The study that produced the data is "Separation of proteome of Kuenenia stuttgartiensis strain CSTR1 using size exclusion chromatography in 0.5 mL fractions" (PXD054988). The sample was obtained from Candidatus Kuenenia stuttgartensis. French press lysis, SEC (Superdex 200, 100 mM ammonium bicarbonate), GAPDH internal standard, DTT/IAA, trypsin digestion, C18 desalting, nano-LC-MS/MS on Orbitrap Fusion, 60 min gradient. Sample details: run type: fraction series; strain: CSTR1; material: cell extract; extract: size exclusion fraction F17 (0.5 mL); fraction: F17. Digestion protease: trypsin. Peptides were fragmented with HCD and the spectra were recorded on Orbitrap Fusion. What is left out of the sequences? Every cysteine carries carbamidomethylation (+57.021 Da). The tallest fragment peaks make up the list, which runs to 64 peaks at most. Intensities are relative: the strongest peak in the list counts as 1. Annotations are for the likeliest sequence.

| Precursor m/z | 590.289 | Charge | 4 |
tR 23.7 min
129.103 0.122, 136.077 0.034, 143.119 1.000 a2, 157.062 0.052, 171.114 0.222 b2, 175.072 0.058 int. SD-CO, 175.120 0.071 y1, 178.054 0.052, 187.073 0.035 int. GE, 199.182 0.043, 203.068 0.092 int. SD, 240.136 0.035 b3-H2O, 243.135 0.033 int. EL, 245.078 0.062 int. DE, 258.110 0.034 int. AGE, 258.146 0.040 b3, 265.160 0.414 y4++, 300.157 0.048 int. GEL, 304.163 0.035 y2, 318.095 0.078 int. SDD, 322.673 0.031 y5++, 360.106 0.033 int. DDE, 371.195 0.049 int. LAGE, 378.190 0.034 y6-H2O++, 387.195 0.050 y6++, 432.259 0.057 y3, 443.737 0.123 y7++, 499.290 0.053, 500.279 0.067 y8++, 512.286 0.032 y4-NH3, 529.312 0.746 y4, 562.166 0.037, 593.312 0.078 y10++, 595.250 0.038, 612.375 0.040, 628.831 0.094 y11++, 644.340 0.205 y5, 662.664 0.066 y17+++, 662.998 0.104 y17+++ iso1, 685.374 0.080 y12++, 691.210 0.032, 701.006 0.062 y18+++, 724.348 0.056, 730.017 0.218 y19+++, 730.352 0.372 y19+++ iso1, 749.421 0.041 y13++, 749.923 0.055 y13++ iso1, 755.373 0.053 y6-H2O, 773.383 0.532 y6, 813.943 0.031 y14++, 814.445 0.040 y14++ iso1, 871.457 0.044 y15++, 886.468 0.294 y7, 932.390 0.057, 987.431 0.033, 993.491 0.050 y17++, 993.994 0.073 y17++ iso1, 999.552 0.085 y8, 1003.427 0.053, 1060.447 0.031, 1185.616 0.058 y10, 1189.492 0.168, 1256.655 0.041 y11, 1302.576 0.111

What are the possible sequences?
GLSDDEDEKLAGELIEDPKER
Probability correct: 0.99

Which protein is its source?
Anthranilate synthase component 1 (trpE, Q1PZV4, Kuenenia stuttgartiensis), residues 317 to 337.